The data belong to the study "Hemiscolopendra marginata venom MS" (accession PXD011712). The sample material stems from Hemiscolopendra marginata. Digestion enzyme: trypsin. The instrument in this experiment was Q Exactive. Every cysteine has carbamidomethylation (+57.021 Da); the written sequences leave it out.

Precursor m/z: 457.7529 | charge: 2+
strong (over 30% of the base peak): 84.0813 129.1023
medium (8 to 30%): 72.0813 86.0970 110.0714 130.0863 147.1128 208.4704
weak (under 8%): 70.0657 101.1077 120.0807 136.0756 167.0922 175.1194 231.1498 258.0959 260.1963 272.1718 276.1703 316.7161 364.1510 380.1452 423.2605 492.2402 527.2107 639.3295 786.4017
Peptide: KFTDYLK (prob. 0.99)
Molecular formula: C44H67N9O12 | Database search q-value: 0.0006 | Measured neutral mass: 913.491 Da
Explained peaks: 84.0813 = imm K-NH3 | 129.1023 = y1-H2O | 86.0970 = imm L/I | 147.1128 = y1 | 130.0863 = y1-NH3 | 136.0756 = imm Y | 120.0807 = imm F | 260.1963 = y2 | 380.1452 = internal TDY | 786.4017 = y6 | 639.3295 = y5 | 423.2605 = y3 | 364.1510 = internal FTD | 101.1077 = a1 | 527.2107 = internal FTDY | 276.1703 = b2 | 492.2402 = b4